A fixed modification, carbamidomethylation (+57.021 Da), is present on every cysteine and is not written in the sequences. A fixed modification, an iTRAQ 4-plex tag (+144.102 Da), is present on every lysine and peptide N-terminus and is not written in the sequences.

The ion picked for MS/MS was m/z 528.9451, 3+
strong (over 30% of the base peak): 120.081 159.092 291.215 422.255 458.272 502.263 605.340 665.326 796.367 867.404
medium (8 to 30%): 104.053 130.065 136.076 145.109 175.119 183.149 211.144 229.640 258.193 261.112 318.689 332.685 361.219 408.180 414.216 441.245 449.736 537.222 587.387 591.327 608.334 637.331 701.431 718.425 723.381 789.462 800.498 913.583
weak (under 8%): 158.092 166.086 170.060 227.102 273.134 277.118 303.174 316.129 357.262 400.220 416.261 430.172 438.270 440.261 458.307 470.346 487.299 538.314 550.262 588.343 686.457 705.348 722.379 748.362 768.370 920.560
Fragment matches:
175.119: y1
361.219: y3
458.272: y4
229.640: y4^2
605.340: y5
303.174: y5^2
718.425: y6
789.462: y7
258.193: b1
502.263: b3
665.326: b4
796.367: b5
867.404: b6
158.092: y1-17
440.261: y4-18
441.245: y4-17
637.331: a4
768.370: a5
104.053: imm(M)
120.081: imm(F)
136.076: imm(Y)
145.109: whole tag
Putative IDs:
  LEDYMALFPSVR	very strong
PTMs: only the fixed ones
Theoretical neutral mass: 1583.8140 Da
Matched intensity: 57%
Taxon: Mus musculus
Precursor neutral mass: 1583.813 Da
Residues whose order the peaks leave open: E2-D3, S10-V11

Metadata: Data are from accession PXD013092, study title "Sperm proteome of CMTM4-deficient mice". The origin of the sample is Mus musculus. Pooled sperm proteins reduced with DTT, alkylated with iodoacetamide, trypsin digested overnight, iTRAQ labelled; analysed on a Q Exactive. Recorded for this sample: material: sperm; itraq mix: Cmtm4 knockout and wild type. The sample was digested using trypsin. Instrument of acquisition: Q Exactive.